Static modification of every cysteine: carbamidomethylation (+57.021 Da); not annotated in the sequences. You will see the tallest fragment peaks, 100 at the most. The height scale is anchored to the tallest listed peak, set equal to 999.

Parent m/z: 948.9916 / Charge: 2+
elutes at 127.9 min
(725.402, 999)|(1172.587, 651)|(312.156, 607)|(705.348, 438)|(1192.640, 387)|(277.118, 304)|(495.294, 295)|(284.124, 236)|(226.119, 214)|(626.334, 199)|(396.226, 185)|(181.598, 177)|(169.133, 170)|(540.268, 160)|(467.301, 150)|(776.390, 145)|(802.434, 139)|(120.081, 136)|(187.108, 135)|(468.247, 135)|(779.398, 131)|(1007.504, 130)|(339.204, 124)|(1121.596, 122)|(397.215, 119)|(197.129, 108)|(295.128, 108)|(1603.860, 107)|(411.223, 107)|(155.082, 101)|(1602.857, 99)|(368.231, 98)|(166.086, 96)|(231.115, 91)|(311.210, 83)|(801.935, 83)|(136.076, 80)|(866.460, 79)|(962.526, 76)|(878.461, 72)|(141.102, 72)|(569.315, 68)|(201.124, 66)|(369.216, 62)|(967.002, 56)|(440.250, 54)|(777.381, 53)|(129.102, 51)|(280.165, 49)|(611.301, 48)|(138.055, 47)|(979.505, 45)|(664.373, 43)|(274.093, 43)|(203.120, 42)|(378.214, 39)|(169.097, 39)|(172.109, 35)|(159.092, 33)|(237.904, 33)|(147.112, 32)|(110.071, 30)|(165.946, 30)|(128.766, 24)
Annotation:
166.086 y1
295.128 y2
705.348 y6
776.390 y7
1172.587 y11
231.115 b2
569.315 b6
626.334 b7
725.402 b8
1121.596 b12
1192.640 b13
1602.857 b17
277.118 y2-H2O
203.120 a2
141.102 int(PA-CO)
155.082 int(PG)
169.097 int(PA)
169.133 int(VP-CO)
197.129 int(VP)
226.119 int(PGA)
284.124 int(PAD)
312.156 int(PVD)
339.204 int(PGAL)
396.226 int(PGALG)
411.223 int(PVDV)
468.247 int(PADLA)
495.294 int(PGALGV)
540.268 int(PVDVE)
120.081 imm. F
1603.860 b17 M+1
Likeliest peptide: MVPGALGVPADLAPVDVEF
Match probability: 0.90
Alternative assignments: none close
Precursor error: -0.9 ppm
Cleavages seen: 8 of 18
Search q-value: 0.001
Source protein: Periaxin (PRX, Q9BXM0)
Order taken from the database: M1-V2, P3-L6, P9-L12, P14-V17

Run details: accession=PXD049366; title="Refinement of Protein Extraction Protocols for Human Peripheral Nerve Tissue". Material from Homo sapiens was analysed. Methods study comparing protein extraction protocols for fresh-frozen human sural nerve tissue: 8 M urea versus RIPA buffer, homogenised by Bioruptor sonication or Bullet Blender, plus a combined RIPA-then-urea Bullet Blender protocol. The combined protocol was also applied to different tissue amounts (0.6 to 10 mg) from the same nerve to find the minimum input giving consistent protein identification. Experimental condition: material: sural nerve tissue, fresh frozen; extract: RIPA buffer then 8 M urea, Bullet Blender; dose: 4700 µg tissue. Proteolysis was carried out with trypsin. Data were collected with HCD fragmentation on Orbitrap Eclipse.